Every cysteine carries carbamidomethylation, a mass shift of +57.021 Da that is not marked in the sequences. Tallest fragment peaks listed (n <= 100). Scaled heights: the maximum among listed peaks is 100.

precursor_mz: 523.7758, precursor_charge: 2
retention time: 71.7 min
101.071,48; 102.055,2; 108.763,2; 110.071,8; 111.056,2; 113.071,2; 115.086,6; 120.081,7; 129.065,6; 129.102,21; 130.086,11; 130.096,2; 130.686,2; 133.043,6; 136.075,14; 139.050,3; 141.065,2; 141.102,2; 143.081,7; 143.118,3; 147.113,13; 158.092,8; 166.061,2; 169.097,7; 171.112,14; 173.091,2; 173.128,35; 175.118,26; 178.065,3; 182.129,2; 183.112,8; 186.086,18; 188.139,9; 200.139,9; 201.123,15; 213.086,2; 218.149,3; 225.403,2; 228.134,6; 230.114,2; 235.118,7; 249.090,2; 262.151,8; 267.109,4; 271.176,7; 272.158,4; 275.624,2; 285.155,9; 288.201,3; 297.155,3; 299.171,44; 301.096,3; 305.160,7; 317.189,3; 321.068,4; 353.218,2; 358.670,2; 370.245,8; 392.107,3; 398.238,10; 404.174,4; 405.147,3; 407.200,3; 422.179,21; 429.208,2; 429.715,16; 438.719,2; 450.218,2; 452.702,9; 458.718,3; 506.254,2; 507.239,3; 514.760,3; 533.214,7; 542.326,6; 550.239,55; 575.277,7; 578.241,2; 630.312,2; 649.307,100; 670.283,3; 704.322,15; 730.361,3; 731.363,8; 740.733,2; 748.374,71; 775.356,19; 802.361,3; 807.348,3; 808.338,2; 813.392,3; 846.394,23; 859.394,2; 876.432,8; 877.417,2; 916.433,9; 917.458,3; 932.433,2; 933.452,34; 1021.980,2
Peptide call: LGQVVQCSR - almost certain, 99%
Theoretical neutral mass: 1045.5339 Da
Precursor error: +3.0 ppm
Bond coverage: 8 of 8
Measured neutral mass: 1045.537 Da
Residues whose order the peaks leave open: none
Peak annotations: 175.118 y_1+ | 262.151 y_2+ | 422.179 y_3+ | 550.239 y_4+ | 275.624 y_4++ | 649.307 y_5+ | 748.374 y_6+ | 876.432 y_7+ | 438.719 y_7++ | 933.452 y_8+ | 171.112 b_2+ | 299.171 b_3+ | 398.238 b_4+ | 158.092 y_1-NH3+ | 404.174 y_3-H2O+ | 533.214 y_4-NH3+ | 267.109 y_4-NH3++ | 730.361 y_6-H2O+ | 429.715 y_7-H2O++ | 916.433 y_8-NH3+ | 458.718 y_8-NH3++ | 143.118 a_2+ | 271.176 a_3+ | 370.245 a_4+ | 186.086 internal GQ | 200.139 internal QV-CO | 228.134 internal QV | 285.155 internal GQV | 101.071 Imm-Q | 133.043 Imm-C(cam)

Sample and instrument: Sample from Homo sapiens. Conditions of this sample: fraction: 02. The fragments were produced by HCD.